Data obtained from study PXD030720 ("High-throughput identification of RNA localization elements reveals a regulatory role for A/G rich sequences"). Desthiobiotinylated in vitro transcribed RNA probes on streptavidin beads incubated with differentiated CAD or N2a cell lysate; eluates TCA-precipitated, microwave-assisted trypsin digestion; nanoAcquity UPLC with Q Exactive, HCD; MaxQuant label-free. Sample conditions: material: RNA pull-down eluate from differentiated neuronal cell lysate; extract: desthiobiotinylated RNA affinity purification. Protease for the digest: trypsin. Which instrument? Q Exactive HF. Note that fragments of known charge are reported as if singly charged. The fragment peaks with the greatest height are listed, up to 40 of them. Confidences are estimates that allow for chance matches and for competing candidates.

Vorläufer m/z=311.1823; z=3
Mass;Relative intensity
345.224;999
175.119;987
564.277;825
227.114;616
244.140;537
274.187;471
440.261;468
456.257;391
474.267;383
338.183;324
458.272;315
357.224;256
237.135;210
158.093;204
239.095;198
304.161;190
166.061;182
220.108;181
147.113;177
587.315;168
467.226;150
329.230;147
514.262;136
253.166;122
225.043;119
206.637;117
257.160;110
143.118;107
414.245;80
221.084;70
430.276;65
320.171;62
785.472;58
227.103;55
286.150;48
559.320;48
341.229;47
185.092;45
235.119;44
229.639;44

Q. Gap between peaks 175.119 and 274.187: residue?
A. gap=99.068; residue=valine (V); residue mass=99.068

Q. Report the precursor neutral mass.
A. Computed: 930.525 Da. Method: (m/z − 1.00728) × 3.

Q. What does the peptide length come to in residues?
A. Number of residues: 8.

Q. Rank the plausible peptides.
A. SRLTEAVR - 99%

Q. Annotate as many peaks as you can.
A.
- 175.12: y1
- 274.19: y2
- 345.22: y3
- 474.27: y4
- 244.14: b2
- 357.22: b3
- 458.27: b4
- 229.64: b4++
- 587.32: b5
- 158.09: y1-NH3
- 257.16: y2-NH3
- 456.26: y4-H2O
- 227.11: b2-NH3
- 440.26: b4-H2O
- 329.23: a3
- 430.28: a4
- 559.32: a5

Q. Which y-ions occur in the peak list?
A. y1, y2, y3 and y4.

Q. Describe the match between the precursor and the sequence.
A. We calculate m/z 311.1822, so the error is +0.4 ppm.

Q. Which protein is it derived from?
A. Valine--tRNA ligase (Vars1, Q9Z1Q9), residues 988 to 995.